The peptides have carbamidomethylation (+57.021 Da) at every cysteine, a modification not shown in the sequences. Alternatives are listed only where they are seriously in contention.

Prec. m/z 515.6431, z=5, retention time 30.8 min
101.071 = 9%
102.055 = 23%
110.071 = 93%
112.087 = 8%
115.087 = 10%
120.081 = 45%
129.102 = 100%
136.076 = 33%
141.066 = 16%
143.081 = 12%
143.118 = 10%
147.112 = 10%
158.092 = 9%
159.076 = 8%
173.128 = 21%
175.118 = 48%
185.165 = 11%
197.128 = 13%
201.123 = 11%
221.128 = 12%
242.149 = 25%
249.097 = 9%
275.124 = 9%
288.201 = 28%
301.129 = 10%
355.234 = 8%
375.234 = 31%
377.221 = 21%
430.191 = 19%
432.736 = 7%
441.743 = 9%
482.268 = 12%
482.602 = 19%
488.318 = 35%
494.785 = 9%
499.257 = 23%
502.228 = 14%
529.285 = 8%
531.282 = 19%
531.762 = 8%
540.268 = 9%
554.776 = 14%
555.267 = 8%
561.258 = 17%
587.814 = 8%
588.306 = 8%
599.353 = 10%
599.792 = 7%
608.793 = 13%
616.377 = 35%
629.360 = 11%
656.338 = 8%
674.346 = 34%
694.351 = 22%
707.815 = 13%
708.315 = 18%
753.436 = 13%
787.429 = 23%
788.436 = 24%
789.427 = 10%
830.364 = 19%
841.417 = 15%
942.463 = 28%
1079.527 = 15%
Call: ADKDYHFKVDNDEN(deam)EHQLSLR (confidence 80%); or ADKDYHFKVDN(deam)DENEHQLSLR (confidence 5%)
From protein: Nucleophosmin (NPM1, P06748)
Protein positions: 25-45
Annotated peaks for the leading candidate: [(175.118, "y1"), (288.201, "y2"), (375.234, "y3"), (488.318, "y4"), (616.377, "y5"), (753.436, "y6"), (377.221, "y6^2+"), (441.743, "y7^2+"), (499.257, "y8^2+"), (430.191, "b4"), (158.092, "y1-NH3"), (599.353, "y5-NH3"), (432.736, "y7-H2O^2+"), (554.776, "y9-H2O^2+"), (555.267, "y9-NH3^2+"), (159.076, "a2"), (173.128, "LS-CO internal"), (201.123, "LS internal"), (242.149, "QL internal"), (301.129, "YH internal"), (101.071, "imm. Q"), (102.055, "imm. E"), (110.071, "imm. H"), (112.087, "imm. R-NH3"), (120.081, "imm. F"), (136.076, "imm. Y")]

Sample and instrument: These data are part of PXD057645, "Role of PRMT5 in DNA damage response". Sample: Homo sapiens. Experimental condition: treatment: untreated. The protease used was trypsin. Fragmentation was carried out by HCD, with Orbitrap Exploris 240 as the instrument.